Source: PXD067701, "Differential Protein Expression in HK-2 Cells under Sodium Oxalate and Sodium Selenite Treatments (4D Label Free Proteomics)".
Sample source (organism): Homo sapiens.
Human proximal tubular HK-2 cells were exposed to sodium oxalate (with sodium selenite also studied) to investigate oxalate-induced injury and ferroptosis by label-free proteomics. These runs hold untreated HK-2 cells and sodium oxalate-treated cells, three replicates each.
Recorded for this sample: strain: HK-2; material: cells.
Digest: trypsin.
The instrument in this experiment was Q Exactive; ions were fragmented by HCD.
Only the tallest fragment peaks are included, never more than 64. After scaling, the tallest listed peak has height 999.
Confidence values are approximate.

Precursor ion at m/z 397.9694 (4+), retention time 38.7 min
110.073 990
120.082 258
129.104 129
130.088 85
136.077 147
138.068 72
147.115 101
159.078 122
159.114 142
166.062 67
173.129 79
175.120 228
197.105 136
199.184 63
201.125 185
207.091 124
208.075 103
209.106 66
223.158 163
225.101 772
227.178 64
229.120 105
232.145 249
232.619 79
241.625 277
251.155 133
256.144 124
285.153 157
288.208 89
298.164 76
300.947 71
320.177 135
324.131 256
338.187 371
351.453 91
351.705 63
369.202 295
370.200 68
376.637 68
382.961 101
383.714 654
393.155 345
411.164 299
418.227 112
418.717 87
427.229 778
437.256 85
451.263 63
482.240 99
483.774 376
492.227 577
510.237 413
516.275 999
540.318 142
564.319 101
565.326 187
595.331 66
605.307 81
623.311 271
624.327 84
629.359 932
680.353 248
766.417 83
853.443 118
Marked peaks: 175.120 (y1 +R); 232.145 (y2 +G); 369.202 (y3 +H); 516.275 (y4 +F); 629.359 (y5 +I); 766.417 (y6 +H); 383.714 (y6^2); 256.144 (y6^3); 853.443 (y7 +S); 427.229 (y7^2); 285.153 (y7^3); 483.774 (y8^2 +L); 540.318 (y9^2 +L); 351.453 (y12^4 +HSV); 324.131 (b3 +DAH); 411.164 (b4 +S); 510.237 (b5 +V); 623.311 (b6 +L); 418.227 (y7-18^2); 418.717 (y7-17^2); 393.155 (b4-18); 492.227 (b5-18); 605.307 (b6-18); 159.078 (a2); 482.240 (a5); 173.129 (int(LS-28)); 197.105 (int(HS-28)); 199.184 (int(LL-28)); 201.125 (int(LS)); 207.091 (int(HS-18)); 209.106 (int(AH)); 223.158 (int(HI-28)); 225.101 (int(HS)); 227.178 (int(LL)); 251.155 (int(HI)); 338.187 (int(LSH)); 437.256 (int(HSVL)); 110.073 (imm H); 120.082 (imm F); 351.705 (y12^4 isotope)
Rank 1: DAHSVLLSHIFHGR
Confidence: 99%
Mods: none; Calculated monoisotopic mass: 1587.8270 Da; Mass error: +13.5 ppm; Share of listed intensity explained: 81%; Bond coverage: 12 of 13; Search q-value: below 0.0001; Protein: GDH/6PGL endoplasmic bifunctional protein (H6PD, O95479); Position in protein: 456-469; Organism: Homo sapiens